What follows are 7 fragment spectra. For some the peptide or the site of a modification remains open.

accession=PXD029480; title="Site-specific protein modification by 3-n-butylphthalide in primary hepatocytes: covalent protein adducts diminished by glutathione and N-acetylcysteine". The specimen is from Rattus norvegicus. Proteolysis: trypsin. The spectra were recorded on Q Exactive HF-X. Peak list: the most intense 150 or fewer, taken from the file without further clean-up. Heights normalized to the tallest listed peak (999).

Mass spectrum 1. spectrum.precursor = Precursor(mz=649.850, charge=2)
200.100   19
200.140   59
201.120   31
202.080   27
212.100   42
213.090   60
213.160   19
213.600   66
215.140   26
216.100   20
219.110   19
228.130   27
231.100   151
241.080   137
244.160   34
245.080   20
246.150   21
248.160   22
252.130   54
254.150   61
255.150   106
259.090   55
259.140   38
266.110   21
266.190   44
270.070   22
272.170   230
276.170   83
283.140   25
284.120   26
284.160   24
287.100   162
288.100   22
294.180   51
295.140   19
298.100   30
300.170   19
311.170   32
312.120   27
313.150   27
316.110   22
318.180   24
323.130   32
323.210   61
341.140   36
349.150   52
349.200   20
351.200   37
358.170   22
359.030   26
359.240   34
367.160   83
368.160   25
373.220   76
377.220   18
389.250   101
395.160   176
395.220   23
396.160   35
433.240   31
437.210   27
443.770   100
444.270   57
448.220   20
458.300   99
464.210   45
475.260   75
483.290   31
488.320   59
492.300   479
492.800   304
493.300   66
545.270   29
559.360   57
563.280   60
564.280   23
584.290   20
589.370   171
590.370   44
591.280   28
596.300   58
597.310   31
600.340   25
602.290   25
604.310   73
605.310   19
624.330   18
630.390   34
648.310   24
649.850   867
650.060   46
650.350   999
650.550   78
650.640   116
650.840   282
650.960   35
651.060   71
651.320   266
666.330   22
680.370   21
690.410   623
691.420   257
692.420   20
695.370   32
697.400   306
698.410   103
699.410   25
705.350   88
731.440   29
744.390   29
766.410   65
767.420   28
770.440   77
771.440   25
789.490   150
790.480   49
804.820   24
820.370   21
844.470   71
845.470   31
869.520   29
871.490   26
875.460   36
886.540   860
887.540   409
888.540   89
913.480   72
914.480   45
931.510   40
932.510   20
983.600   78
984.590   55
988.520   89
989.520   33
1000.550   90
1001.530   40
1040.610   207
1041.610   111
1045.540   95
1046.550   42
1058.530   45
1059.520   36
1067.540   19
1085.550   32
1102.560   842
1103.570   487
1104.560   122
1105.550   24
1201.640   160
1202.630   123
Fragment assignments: {"272.170": "y2", "373.220": "y3", "600.340": "y5", "697.400": "y6", "349.200": "y6^2+", "844.470": "y7", "931.510": "y8", "988.520": "y9", "1045.540": "y10", "1102.560": "y11", "1201.640": "y12", "254.150": "b3", "311.170": "b4", "602.290": "b7", "255.150": "y2-17", "680.370": "y6-17", "913.480": "y8-18", "1085.550": "y11-17", "437.210": "b6-18", "584.290": "b7-18", "649.850": "prec^2+", "202.080": "internal-GGS", "349.150": "internal-GGSF", "650.350": "prec^2+ iso1", "845.470": "y7 iso1", "914.480": "y8-18 iso1", "932.510": "y8 iso1", "989.520": "y9 iso1", "1046.550": "y10 iso1", "1103.570": "y11 iso1"}
Rank 1: PVGGGSFPNITPR
How sure: 99%
Measured neutral mass: 1297.685 Da
Residues the ladder does not order: N9-I10, P12-R13

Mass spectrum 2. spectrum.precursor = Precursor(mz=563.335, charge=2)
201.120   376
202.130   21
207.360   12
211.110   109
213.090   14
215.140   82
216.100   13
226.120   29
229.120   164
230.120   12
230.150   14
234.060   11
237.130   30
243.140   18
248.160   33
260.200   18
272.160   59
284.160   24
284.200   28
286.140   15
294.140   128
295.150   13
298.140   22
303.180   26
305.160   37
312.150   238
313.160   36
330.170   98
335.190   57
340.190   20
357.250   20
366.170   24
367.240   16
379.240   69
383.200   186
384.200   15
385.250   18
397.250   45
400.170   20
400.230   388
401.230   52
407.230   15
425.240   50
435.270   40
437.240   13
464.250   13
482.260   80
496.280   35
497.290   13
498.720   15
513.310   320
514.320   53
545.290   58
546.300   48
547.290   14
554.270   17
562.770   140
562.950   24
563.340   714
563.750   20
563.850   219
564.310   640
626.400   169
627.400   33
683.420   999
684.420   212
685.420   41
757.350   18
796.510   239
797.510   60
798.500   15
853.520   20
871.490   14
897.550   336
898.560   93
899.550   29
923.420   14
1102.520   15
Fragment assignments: {"303.180": "y3", "400.230": "y4", "513.310": "y5", "626.400": "y6", "683.420": "y7", "796.510": "y8", "897.550": "y9", "229.120": "b2", "330.170": "b3", "383.200": "y4-17", "496.280": "y5-17", "211.110": "b2-18", "312.150": "b3-18", "425.240": "b4-18", "482.260": "b5-18", "201.120": "a2", "563.340": "prec^2+", "215.140": "internal-TL", "226.120": "internal-PGA", "272.160": "internal-TLG", "284.200": "internal-LGI", "384.200": "y4-17 iso1", "401.230": "y4 iso1", "627.400": "y6 iso1", "684.420": "y7 iso1", "685.420": "y7 iso2", "797.510": "y8 iso1", "898.560": "y9 iso1"}
Rank 1: EVTLGILPGAR
How sure: 99%
Measured neutral mass: 1124.655 Da
Residues the ladder does not order: E1-V2, G9-R11

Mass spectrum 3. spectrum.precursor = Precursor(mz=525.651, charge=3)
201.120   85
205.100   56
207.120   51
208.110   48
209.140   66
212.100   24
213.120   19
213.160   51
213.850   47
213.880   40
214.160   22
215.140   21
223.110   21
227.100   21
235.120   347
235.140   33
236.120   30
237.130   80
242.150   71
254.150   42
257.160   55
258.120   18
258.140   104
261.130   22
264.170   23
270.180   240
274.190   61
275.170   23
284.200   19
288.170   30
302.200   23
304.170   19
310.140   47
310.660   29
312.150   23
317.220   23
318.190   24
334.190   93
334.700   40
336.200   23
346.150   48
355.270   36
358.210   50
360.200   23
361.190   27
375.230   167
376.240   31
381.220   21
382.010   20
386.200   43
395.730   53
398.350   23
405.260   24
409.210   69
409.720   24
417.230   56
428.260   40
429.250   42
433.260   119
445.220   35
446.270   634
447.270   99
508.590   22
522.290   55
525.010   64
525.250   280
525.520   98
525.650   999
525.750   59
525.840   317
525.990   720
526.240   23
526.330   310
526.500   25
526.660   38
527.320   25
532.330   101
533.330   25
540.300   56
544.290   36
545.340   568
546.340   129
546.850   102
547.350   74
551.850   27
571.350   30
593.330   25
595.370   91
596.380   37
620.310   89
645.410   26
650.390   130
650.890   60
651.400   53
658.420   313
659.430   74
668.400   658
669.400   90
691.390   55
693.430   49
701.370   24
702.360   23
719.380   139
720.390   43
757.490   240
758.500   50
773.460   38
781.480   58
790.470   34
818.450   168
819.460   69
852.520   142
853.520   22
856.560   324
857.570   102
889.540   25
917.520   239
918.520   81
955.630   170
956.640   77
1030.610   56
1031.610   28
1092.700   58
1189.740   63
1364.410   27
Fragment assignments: {"274.190": "y2", "375.230": "y3", "446.270": "y4", "545.340": "y5", "658.420": "y6", "757.490": "y7", "856.560": "y8", "955.630": "y9", "1092.700": "y10", "546.850": "y10^2+", "1189.740": "y11", "595.370": "y11^2+", "258.140": "b3", "386.200": "b4", "620.310": "b6", "310.660": "b6^2+", "719.380": "b7", "360.200": "b7^2+", "818.450": "b8", "917.520": "b9", "1030.610": "b10", "257.160": "y2-17", "358.210": "y3-17", "428.260": "y4-18", "429.250": "y4-17", "527.320": "y5-18", "264.170": "y5-18^2+", "650.390": "y12-18^2+", "701.370": "b7-18", "702.360": "b7-17", "691.390": "a7", "525.650": "prec^3+", "213.160": "internal-VL", "235.120": "internal-PH", "242.150": "internal-LQ", "336.200": "internal-HVV", "645.410": "internal-PHVVVL", "447.270": "y4 iso1", "546.340": "y5 iso1", "547.350": "y10^2+ iso1", "650.890": "y12-18^2+ iso1", "720.390": "b7 iso1", "758.500": "y7 iso1", "819.460": "b8 iso1", "857.570": "y8 iso1", "918.520": "b9 iso1", "956.640": "y9 iso1", "1031.610": "b10 iso1"}
Rank 1: SGLQPHVVVLVATVR
How sure: 99%
Measured neutral mass: 1573.931 Da
Residues the ladder does not order: S1-L3, V14-R15

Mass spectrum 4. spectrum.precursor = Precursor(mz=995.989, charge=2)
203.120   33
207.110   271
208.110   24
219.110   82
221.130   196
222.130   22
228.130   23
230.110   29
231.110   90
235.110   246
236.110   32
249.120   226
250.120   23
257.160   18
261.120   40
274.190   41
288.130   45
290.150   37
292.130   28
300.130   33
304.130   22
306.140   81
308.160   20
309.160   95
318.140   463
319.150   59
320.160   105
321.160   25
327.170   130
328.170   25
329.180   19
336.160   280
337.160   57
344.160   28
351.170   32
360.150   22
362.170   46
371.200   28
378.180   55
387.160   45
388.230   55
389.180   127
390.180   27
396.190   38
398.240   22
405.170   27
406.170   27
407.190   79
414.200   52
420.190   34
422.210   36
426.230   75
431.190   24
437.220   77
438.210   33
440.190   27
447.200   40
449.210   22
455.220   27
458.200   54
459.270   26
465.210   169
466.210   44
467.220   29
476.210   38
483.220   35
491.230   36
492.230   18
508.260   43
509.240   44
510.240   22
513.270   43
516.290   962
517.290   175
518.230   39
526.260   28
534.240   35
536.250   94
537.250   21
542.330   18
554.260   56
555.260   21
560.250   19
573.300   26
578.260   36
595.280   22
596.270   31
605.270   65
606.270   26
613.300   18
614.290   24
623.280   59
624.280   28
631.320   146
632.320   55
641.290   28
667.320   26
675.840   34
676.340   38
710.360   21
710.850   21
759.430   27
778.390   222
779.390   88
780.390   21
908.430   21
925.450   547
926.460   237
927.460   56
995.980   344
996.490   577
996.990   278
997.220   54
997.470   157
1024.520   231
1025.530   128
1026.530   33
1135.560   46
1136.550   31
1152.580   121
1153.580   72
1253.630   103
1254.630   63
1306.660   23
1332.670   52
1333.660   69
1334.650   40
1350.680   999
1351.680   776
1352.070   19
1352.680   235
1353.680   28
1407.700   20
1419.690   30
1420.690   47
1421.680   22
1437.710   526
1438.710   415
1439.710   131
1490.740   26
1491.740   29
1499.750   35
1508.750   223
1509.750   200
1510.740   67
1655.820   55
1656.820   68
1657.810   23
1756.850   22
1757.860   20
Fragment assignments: {"274.190": "y2", "388.230": "y3", "459.270": "y4", "516.290": "y5", "631.320": "y6", "778.390": "y7", "925.450": "y8", "1024.520": "y9", "1152.580": "y10", "1253.630": "y11", "1350.680": "y12", "675.840": "y12^2+", "1437.710": "y13", "1508.750": "y14", "1655.820": "y15", "1756.850": "y16", "235.110": "b2", "336.160": "b3", "483.220": "b4", "554.260": "b5", "641.290": "b6", "257.160": "y2-17", "371.200": "y3-17", "613.300": "y6-18", "614.290": "y6-17", "908.430": "y8-17", "1135.560": "y10-17", "1332.670": "y12-18", "1333.660": "y12-17", "667.320": "y12-17^2+", "1419.690": "y13-18", "1420.690": "y13-17", "710.360": "y13-18^2+", "710.850": "y13-17^2+", "1490.740": "y14-18", "1491.740": "y14-17", "318.140": "b3-18", "465.210": "b4-18", "536.250": "b5-18", "623.280": "b6-18", "207.110": "a2", "308.160": "a3", "995.980": "prec^2+", "320.160": "internal-TFA", "329.180": "internal-TQV", "378.180": "internal-FTF-18", "396.190": "internal-FTF", "407.190": "internal-TFAS", "414.200": "internal-SPTQ", "509.240": "internal-VFFD", "573.300": "internal-PTQVF", "321.160": "internal-TFA iso1", "337.160": "b3 iso1", "466.210": "b4-18 iso1", "510.240": "internal-VFFD iso1", "517.290": "y5 iso1", "537.250": "b5-18 iso1", "555.260": "b5 iso1", "624.280": "b6-18 iso1", "632.320": "y6 iso1", "676.340": "y12^2+ iso1", "779.390": "y7 iso1", "780.390": "y7 iso2", "926.460": "y8 iso1", "927.460": "y8 iso2", "996.490": "prec^2+ iso1", "996.990": "prec^2+ iso2", "1025.530": "y9 iso1", "1026.530": "y9 iso2", "1153.580": "y10 iso1", "1254.630": "y11 iso1", "1351.680": "y12 iso1", "1352.680": "y12 iso2", "1353.680": "y12 iso3", "1438.710": "y13 iso1", "1439.710": "y13 iso2", "1509.750": "y14 iso1", "1656.820": "y15 iso1", "1657.810": "y15 iso2", "1757.860": "y16 iso1"}
Rank 1: SFTFASPTQVFFDGANVR
How sure: 99%
Measured neutral mass: 1989.963 Da
Residues the ladder does not order: S1-F2, V17-R18

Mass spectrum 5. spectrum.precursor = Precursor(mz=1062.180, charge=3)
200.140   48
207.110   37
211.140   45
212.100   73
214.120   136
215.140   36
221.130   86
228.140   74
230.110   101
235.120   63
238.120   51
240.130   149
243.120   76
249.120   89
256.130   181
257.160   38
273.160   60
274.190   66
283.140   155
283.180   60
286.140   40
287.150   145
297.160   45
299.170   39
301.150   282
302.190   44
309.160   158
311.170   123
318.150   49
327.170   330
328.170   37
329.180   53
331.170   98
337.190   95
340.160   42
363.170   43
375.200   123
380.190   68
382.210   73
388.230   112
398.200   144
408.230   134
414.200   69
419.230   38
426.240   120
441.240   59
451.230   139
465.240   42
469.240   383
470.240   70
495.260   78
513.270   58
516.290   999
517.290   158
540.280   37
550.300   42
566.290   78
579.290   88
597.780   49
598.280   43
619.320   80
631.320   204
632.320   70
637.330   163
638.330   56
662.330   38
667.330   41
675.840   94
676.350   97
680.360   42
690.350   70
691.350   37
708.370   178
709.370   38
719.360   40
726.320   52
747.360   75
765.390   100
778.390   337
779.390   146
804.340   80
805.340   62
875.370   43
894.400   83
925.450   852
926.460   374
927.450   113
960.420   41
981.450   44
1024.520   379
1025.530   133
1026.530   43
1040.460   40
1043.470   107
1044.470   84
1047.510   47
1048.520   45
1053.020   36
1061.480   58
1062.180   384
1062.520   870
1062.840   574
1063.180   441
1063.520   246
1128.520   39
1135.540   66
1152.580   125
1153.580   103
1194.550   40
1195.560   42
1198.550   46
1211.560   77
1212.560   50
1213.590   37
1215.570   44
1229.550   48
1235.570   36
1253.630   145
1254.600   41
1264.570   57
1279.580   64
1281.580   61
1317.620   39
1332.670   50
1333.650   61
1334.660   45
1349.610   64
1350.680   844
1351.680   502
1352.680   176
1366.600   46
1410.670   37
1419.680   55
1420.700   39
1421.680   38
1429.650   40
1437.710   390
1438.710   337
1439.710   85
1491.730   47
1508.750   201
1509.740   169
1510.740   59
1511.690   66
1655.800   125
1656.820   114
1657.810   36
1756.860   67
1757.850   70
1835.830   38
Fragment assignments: {"274.190": "y2", "388.230": "y3", "516.290": "y5", "631.320": "y6", "778.390": "y7", "925.450": "y8", "1024.520": "y9", "1152.580": "y10", "1253.630": "y11", "1350.680": "y12", "675.840": "y12^2+", "1437.710": "y13", "719.360": "y13^2+", "1508.750": "y14", "1655.800": "y15", "1756.860": "y16", "214.120": "b3", "301.150": "b4", "398.200": "b5", "469.240": "b6", "566.290": "b7", "637.330": "b8", "708.370": "b9", "765.390": "b10", "1047.510": "b13", "1194.550": "b14", "1281.580": "b15", "257.160": "y2-17", "1135.540": "y10-17", "1332.670": "y12-18", "1333.650": "y12-17", "667.330": "y12-17^2+", "1419.680": "y13-18", "1491.730": "y14-17", "283.140": "b4-18", "380.190": "b5-18", "451.230": "b6-18", "619.320": "b8-18", "690.350": "b9-18", "1264.570": "b15-17", "1511.690": "b17-18", "1062.180": "prec^3+", "238.120": "internal-ASP-18", "256.130": "internal-ASP", "286.140": "internal-SPT", "311.170": "internal-APAA", "329.180": "internal-TQV", "340.160": "internal-GPGQ", "375.200": "internal-QVF", "414.200": "internal-SPTQ", "470.240": "b6 iso1", "517.290": "y5 iso1", "632.320": "y6 iso1", "638.330": "b8 iso1", "691.350": "b9-18 iso1", "709.370": "b9 iso1", "779.390": "y7 iso1", "926.460": "y8 iso1", "1025.530": "y9 iso1", "1026.530": "y9 iso2", "1048.520": "b13 iso1", "1062.520": "prec^3+ iso1", "1153.580": "y10 iso1", "1195.560": "b14 iso1", "1334.660": "y12-17 iso1", "1351.680": "y12 iso1", "1352.680": "y12 iso2", "1438.710": "y13 iso1", "1439.710": "y13 iso2", "1757.850": "y16 iso1"}
Rank 1: AAASPAPAAGPGQM[Oxidation]SFTFASPTQVFFDGANVR
How sure: 70%
Not ruled out: AAASPAPAAGP[Oxidation]GQMSFTFASPTQVFFDGANVR [25%]
Measured neutral mass: 3183.518 Da

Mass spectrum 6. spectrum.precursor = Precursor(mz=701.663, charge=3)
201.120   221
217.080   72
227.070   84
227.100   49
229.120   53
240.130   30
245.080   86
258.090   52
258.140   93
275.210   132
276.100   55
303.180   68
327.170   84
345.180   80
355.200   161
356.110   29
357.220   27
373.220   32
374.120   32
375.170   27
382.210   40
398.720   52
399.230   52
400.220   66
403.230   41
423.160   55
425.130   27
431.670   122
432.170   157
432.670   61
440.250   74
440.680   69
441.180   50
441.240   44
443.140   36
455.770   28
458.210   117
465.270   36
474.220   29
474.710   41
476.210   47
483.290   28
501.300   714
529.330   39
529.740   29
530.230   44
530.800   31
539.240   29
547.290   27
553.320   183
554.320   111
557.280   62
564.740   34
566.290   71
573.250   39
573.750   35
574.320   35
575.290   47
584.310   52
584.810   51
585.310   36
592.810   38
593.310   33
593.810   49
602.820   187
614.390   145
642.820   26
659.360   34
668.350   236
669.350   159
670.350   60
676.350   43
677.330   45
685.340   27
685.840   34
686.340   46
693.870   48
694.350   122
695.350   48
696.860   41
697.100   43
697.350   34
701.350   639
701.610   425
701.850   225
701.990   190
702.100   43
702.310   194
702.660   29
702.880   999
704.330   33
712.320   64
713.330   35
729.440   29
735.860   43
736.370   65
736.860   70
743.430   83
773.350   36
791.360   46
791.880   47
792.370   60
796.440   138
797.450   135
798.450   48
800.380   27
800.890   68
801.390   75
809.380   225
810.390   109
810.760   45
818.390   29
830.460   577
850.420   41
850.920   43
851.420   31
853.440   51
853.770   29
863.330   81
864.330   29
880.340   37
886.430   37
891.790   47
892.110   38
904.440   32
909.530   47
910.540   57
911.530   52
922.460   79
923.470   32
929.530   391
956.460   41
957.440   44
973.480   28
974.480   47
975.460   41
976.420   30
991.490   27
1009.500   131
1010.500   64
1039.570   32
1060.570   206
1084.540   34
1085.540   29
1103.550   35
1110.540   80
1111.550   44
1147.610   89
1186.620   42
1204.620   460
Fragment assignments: {"403.230": "y3", "566.290": "y4", "694.350": "y5", "809.380": "y6", "922.460": "y7", "1009.500": "y8", "1110.540": "y9", "880.340": "b8", "440.680": "b8^2+", "676.350": "y5-18", "677.330": "y5-17", "791.360": "y6-18", "904.440": "y7-18", "991.490": "y8-18", "423.160": "b4-17", "863.330": "b8-17", "431.670": "b8-18^2+", "432.170": "b8-17^2+", "976.420": "b9-17", "539.240": "b10-17^2+", "432.670": "b8-17^2+ iso1", "441.180": "b8^2+ iso1", "695.350": "y5 iso1", "810.390": "y6 iso1", "864.330": "b8-17 iso1", "923.470": "y7 iso1", "1010.500": "y8 iso1", "1111.550": "y9 iso1"}
Rank 1: QSSHHSTDITSLDQYVER
How sure: 90%
Measured neutral mass: 2101.967 Da
Residues the ladder does not order: Q1-D8, V16-R18

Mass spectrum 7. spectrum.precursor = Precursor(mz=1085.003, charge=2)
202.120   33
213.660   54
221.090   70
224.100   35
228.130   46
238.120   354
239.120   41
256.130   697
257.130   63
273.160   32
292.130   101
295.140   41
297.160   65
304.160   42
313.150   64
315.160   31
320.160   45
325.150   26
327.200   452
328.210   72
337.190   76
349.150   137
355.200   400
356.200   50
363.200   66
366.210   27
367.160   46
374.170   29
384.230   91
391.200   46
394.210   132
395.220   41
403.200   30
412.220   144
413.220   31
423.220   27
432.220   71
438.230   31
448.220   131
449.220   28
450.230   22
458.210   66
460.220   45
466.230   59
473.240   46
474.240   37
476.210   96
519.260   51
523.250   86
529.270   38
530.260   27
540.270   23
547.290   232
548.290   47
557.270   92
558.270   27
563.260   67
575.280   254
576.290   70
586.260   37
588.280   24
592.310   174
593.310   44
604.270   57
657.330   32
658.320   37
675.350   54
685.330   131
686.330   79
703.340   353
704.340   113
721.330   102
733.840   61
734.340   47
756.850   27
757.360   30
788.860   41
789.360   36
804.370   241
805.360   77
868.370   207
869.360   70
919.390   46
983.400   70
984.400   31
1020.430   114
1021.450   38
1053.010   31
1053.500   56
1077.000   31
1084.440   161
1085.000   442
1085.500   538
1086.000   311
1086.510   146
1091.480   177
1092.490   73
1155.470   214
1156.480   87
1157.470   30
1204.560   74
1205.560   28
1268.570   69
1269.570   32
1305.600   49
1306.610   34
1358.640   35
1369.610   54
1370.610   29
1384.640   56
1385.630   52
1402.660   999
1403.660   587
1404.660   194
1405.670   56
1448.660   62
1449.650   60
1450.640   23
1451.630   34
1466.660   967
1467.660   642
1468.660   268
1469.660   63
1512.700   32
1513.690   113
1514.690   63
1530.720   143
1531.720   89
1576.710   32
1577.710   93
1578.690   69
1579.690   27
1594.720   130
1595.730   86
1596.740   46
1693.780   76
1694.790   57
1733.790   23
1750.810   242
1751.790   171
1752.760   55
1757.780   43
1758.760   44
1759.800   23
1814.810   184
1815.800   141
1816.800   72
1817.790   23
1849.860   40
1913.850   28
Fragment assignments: {"304.160": "y2", "432.220": "y3", "563.260": "y4", "721.330": "y6", "868.370": "y7", "983.400": "y8", "1155.470": "y10", "1268.570": "y11", "1369.610": "y12", "1466.660": "y13", "733.840": "y13^2+", "1594.720": "y14", "1757.780": "y15", "1814.810": "y16", "1913.850": "y17", "256.130": "b3", "355.200": "b4", "412.220": "b5", "575.280": "b6", "703.340": "b7", "1448.660": "b14", "804.370": "y7-64", "919.390": "y8-64", "1091.480": "y10-64", "1204.560": "y11-64", "1402.660": "y13-64", "1530.720": "y14-64", "1576.710": "y14-18", "1577.710": "y14-17", "788.860": "y14-18^2+", "1693.780": "y15-64", "1750.810": "y16-64", "238.120": "b3-18", "337.190": "b4-18", "394.210": "b5-18", "557.270": "b6-18", "685.330": "b7-18", "228.130": "a3", "327.200": "a4", "547.290": "a6", "675.350": "a7", "1085.000": "prec^2+", "221.090": "internal-GY", "292.130": "internal-YQ", "320.160": "internal-VGY", "349.150": "internal-GYQ", "391.200": "internal-AVGY", "448.220": "internal-VGYQ", "356.200": "b4 iso1", "413.220": "b5 iso1", "449.220": "internal-VGYQ iso1", "548.290": "a6 iso1", "558.270": "b6-18 iso1", "686.330": "b7-18 iso1", "704.340": "b7 iso1", "734.340": "y13^2+ iso1", "789.360": "y14-18^2+ iso1", "984.400": "y8 iso1", "1085.500": "prec^2+ iso1", "1086.000": "prec^2+ iso2", "1086.510": "prec^2+ iso3", "1092.490": "y10-64 iso1", "1156.480": "y10 iso1", "1205.560": "y11-64 iso1", "1269.570": "y11 iso1", "1370.610": "y12 iso1", "1403.660": "y13-64 iso1", "1404.660": "y13-64 iso2", "1405.670": "y13-64 iso3", "1467.660": "y13 iso1", "1468.660": "y13 iso2", "1469.660": "y13 iso3", "1531.720": "y14-64 iso1", "1595.730": "y14 iso1", "1596.740": "y14 iso2", "1694.790": "y15-64 iso1", "1815.800": "y16 iso1", "1816.800": "y16 iso2", "1817.790": "y16 iso3"}
Rank 1: PSAVGYQPTLATDM[Oxidation]GTMQER
How sure: 98%
Measured neutral mass: 2167.991 Da
Residues the ladder does not order: P1-A3, A11-T12, G15-T16, E19-R20